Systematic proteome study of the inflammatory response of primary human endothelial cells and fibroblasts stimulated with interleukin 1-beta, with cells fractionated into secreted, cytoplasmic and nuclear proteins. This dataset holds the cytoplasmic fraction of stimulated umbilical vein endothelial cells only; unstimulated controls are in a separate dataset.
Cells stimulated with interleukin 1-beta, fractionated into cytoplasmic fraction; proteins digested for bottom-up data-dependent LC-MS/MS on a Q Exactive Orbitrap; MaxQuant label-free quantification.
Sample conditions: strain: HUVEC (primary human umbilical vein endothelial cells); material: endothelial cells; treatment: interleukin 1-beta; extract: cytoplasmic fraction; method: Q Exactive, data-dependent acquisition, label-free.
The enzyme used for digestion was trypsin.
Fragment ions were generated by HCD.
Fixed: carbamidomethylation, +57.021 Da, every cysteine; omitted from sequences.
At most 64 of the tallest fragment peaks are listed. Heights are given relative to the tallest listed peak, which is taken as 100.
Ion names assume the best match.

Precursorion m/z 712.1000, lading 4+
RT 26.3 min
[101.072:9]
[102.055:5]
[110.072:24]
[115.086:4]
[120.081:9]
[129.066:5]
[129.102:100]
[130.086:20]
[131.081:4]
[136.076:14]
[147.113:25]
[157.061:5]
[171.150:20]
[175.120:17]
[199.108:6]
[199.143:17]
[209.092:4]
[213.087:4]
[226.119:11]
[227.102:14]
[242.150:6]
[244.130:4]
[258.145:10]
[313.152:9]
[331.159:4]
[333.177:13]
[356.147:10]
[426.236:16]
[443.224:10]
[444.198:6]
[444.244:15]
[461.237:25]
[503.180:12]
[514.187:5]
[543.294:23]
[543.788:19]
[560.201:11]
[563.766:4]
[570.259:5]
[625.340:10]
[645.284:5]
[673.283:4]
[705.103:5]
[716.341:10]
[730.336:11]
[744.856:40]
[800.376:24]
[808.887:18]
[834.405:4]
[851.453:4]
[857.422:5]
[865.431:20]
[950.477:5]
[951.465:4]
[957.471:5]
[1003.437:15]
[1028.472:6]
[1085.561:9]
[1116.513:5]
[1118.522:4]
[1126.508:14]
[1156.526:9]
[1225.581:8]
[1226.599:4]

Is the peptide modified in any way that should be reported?
Yes. Modification(s): oxidation on M8.

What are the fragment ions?
101.07 (imm Q), 102.06 (imm E), 129.10 (y1-18), 130.09 (y1-17), 147.11 (y1), 199.11 (PE-28 internal), 209.09 (PE-18 internal), 226.12 (APG internal), 227.10 (PE internal), 242.15 (LQ internal), 244.13 (DK internal), 258.15 (y2-18), 313.15 (b3-18), 331.16 (b3), 333.18 (y3), 356.15 (PEE internal), 426.24 (b4-18), 443.22 (y4-18), 444.24 (b4), 461.24 (y4), 503.18 (PEEM(+15.99) internal), 543.29 (y10^2), 560.20 (PEEM(+15.99)G internal), 673.28 (PEEM(+15.99)GL internal), 716.34 (y14^2), 730.34 (y7), 744.86 (y15^2), 800.38 (y16-17^2), 808.89 (y16^2), 857.42 (b25^3), 865.43 (y17^2), 950.48 (y19^2), 957.47 (y9), 1003.44 (b9), 1085.56 (y10), 1116.51 (b10)

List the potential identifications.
{"SDKLPEEM(+15.99)GLLQGSSGDKRAPGDQGEK": 0.99}

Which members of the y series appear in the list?
y1, y3, y4, y7, y9, y10, y14, y15, y16, y17 and y19.

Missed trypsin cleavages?
3 skipped, after K3, K18 and R19.

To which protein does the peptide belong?
Cell surface glycoprotein MUC18 (MCAM, P43121), residues 614 to 640.

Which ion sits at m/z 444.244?
It is b4 at m/z 444.244: the first 4 residues (SDKL), charge 1+.